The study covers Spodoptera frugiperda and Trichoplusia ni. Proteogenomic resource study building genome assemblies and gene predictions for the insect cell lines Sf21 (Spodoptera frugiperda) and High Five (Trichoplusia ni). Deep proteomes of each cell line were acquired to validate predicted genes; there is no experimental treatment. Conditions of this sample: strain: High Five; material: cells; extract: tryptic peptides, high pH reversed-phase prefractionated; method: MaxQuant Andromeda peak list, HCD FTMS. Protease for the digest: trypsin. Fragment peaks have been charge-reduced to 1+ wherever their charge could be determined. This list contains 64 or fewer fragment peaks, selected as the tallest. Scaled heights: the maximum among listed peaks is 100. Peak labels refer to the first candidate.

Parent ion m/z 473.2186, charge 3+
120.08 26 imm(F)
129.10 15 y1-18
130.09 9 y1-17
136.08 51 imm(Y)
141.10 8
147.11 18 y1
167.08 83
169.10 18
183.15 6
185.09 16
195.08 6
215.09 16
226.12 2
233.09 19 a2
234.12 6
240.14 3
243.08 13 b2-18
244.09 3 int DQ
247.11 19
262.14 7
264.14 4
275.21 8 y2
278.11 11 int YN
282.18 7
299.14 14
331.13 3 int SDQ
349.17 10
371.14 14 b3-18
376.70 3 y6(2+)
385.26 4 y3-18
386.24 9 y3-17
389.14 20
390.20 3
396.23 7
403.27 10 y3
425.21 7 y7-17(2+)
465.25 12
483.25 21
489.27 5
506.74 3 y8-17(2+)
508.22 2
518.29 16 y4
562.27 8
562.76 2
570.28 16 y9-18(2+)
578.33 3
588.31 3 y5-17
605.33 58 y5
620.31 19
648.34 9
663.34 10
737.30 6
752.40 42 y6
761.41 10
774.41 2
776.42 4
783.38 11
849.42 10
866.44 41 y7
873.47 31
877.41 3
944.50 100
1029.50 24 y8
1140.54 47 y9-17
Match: EMQYNFSDQKK [very high, 99%]
PTMs: none
Molecular formula: C61H92N16O21S
Monoisotopic mass: 1416.6344 Da
Precursor error: -0.3 ppm
Intensity explained: 47%
Bond coverage: 8 of 10
Measured neutral mass: 1416.634 Da
Order not shown by the fragments: E1-Q3